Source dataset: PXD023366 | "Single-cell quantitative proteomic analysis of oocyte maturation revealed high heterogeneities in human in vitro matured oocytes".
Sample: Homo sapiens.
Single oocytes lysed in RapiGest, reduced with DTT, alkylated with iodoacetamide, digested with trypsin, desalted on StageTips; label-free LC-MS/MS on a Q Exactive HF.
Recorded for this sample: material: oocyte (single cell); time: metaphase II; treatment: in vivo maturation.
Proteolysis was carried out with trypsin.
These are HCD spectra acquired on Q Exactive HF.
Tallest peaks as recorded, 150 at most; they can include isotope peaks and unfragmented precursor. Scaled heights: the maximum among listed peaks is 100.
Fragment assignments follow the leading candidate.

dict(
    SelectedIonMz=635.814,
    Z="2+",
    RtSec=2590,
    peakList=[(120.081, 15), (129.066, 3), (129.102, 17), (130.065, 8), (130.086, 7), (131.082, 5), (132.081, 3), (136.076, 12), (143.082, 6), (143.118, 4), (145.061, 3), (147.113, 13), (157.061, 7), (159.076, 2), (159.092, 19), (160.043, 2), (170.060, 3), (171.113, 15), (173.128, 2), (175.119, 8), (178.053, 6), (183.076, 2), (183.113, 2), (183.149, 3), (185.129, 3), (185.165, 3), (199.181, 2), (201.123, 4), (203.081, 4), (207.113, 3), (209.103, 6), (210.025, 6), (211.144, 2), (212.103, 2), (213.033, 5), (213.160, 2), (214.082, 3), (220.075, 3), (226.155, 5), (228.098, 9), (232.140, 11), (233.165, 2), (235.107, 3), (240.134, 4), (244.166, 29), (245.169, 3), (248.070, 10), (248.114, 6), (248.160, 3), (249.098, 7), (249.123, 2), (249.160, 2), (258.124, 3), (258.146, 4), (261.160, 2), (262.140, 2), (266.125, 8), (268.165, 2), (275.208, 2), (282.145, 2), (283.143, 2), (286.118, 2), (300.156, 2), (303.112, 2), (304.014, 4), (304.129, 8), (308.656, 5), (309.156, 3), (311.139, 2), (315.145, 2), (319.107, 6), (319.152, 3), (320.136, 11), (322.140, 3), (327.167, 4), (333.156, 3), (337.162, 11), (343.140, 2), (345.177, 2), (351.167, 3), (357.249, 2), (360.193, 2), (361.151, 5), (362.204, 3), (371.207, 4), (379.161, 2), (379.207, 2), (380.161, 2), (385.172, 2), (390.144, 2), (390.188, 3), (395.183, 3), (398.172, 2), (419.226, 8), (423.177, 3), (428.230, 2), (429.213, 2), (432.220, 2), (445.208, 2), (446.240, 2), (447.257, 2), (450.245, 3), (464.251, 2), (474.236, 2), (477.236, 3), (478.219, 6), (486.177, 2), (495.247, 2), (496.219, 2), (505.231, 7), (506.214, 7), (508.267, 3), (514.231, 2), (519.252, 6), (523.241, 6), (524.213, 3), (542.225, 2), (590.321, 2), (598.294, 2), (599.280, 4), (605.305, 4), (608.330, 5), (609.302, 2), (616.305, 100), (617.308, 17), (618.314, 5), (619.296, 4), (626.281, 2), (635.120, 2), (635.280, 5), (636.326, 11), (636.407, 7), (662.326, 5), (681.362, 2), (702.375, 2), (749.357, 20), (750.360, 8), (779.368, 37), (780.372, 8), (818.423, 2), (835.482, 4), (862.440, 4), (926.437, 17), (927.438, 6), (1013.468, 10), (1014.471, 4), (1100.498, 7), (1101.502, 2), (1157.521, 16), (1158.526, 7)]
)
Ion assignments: 175.12 y1 +R, 232.14 y2 +G, 432.22 y4 +AE, 519.25 y5 +S, 616.31 y6 +P, 308.66 y6++, 779.37 y7 +Y, 390.19 y7++, 926.44 y8 +F, 1013.47 y9 +S, 1100.50 y10 +S, 1157.52 y11 +G, 171.11 b2 +IG, 258.15 b3 +S, 345.18 b4 +S, 598.29 y6-H2O, 599.28 y6-NH3, 240.13 b3-H2O, 327.17 b4-H2O, 474.24 b5-H2O, 143.12 a2, 131.08 internal SA-CO, 145.06 internal GS, 159.08 internal SA, 207.11 internal SF-CO, 235.11 internal SF, 283.14 internal FY-CO, 304.13 internal SSF-H2O, 311.14 internal FY, 322.14 internal SSF, 379.16 internal GSSF, 380.16 internal SFY-H2O, 385.17 internal PSAE, 398.17 internal SFY, 120.08 Imm-F, 136.08 Imm-Y, 309.16 y6++ isotope, 617.31 y6 isotope, 618.31 y6 2nd isotope, 780.37 y7 isotope, 927.44 y8 isotope, 1014.47 y9 isotope, 1101.50 y10 isotope, 1158.53 y11 isotope
Putative peptide: IGSSFYPSAEGR 0.90
Modifications: none | Theoretical neutral mass: 1269.5990 Da | Intensity explained: 44% | Backbone bonds with an ion: 10 of 11 | Protein match: Inactive protein-arginine deiminase type-6 (PADI6, Q6TGC4) | Residues: 439-450 | Protein's organism: Homo sapiens | Neutral mass: 1269.613 Da | Termini: one end was not made by the enzyme